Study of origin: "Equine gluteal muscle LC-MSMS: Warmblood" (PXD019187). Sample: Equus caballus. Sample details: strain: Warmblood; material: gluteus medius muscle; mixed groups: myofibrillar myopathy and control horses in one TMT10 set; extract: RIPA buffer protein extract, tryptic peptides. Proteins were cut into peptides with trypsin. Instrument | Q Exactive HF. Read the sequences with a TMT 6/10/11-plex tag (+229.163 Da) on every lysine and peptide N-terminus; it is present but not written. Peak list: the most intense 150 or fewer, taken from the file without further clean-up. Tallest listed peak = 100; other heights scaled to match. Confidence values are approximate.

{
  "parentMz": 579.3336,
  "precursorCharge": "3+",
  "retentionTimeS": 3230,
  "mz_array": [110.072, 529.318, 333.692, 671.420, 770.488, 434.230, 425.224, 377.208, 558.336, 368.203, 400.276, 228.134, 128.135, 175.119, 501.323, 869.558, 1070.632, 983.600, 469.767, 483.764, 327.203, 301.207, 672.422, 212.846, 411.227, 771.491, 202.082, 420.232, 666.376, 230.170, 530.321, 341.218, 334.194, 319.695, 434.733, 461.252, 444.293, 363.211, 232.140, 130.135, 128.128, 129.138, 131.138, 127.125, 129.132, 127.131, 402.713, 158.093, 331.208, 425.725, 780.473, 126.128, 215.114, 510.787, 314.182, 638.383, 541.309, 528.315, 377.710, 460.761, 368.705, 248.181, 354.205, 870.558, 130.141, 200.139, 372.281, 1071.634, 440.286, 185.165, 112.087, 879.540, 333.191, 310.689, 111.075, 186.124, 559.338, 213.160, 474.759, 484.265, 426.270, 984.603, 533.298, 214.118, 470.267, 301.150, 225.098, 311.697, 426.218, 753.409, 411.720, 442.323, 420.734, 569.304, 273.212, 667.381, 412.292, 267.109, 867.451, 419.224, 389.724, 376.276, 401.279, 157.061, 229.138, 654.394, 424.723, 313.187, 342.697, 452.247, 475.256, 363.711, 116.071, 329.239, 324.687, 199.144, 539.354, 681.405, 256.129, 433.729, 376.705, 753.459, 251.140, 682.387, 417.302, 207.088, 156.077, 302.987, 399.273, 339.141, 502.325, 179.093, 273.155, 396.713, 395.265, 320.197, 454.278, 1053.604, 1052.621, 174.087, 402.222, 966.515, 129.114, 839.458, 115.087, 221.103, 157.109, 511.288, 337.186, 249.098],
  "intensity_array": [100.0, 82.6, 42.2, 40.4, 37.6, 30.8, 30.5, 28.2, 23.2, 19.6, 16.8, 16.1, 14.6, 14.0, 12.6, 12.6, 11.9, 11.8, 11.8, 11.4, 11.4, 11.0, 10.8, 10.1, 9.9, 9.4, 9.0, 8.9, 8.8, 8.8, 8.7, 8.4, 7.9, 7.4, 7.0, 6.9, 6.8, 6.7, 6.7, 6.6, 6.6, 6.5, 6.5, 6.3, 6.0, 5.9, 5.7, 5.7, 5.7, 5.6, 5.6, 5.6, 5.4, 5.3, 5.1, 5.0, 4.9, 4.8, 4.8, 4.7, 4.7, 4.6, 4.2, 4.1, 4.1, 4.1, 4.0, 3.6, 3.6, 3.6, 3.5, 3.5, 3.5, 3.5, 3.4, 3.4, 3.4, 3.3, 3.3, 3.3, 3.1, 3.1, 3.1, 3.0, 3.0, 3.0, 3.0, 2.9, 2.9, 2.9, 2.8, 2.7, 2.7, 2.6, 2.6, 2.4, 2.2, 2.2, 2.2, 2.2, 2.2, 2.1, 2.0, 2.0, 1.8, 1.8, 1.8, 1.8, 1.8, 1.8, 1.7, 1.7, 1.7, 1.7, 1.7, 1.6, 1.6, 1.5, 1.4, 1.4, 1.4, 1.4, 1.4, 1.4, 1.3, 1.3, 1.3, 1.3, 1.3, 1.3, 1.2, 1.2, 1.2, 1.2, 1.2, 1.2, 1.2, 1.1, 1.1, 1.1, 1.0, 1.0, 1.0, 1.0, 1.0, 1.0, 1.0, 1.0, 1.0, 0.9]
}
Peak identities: 175.119: y1 | 232.140: y2 | 331.208: y3 | 444.293: y4 | 558.336: y5 | 671.420: y6 | 770.488: y7 | 869.558: y8 | 983.600: y9 | 1070.632: y10 | 301.207: b1 | 400.276: b2 | 529.318: b3 | 666.376: b4 | 333.692: b4(2+) | 753.409: b5 | 377.208: b5(2+) | 867.451: b6 | 434.230: b6(2+) | 966.515: b7 | 483.764: b7(2+) | 533.298: b8(2+) | 157.109: y1-18 | 158.093: y1-17 | 215.114: y2-17 | 314.182: y3-17 | 541.309: y5-17 | 654.394: y6-17 | 753.459: y7-17 | 1052.621: y10-18 | 1053.604: y10-17 | 324.687: b4-18(2+) | 368.203: b5-18(2+) | 425.224: b6-18(2+) | 474.759: b7-18(2+) | 273.212: a1 | 372.281: a2 | 501.323: a3 | 638.383: a4 | 839.458: a6 | 174.087: internal SN-28 | 185.165: internal VI-28 | 186.124: internal NV-28 | 199.144: internal VV | 200.139: internal IN-28 | 202.082: internal SN | 207.088: internal HS-18 | 213.160: internal VI | 214.118: internal NV | 225.098: internal HS | 228.134: internal IN | 249.098: internal EH-18 | 267.109: internal EH | 301.150: internal SNV | 313.187: internal NVV | 327.203: internal VIN | 339.141: internal HSN | 341.218: internal INL | 426.270: internal NVVI | 440.286: internal VINL | 110.072: imm H | 112.087: imm R-17 | 129.114: imm R | 230.170: cleaved tag | 126.128: tag reporter | 127.125: tag reporter | 127.131: tag reporter | 128.128: tag reporter | 128.135: tag reporter | 129.132: tag reporter | 129.138: tag reporter | 130.135: tag reporter | 130.141: tag reporter | 131.138: tag reporter | 111.075: imm H iso1 | 229.138: internal IN iso1 | 334.194: b4(2+) iso1 | 368.705: b5-18(2+) iso1 | 377.710: b5(2+) iso1 | 401.279: b2 iso1 | 425.725: b6-18(2+) iso1 | 434.733: b6(2+) iso1 | 475.256: b7-18(2+) iso1 | 484.265: b7(2+) iso1 | 502.325: a3 iso1 | 530.321: b3 iso1 | 559.338: y5 iso1 | 667.381: b4 iso1 | 672.422: y6 iso1 | 771.491: y7 iso1 | 870.558: y8 iso1 | 984.603: y9 iso1 | 1071.634: y10 iso1
Ranking: {"AVEHSNVVINLVGR": "firm"}
Mods: only the fixed ones; Molecular formula: C73[13C]4H131N22[15N]O22; Calculated monoisotopic mass: 1734.9944 Da; Mass error: -8.9 ppm; Intensity explained: 83%; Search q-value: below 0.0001; Observed mass: 1734.979 Da; Order not shown by the fragments: none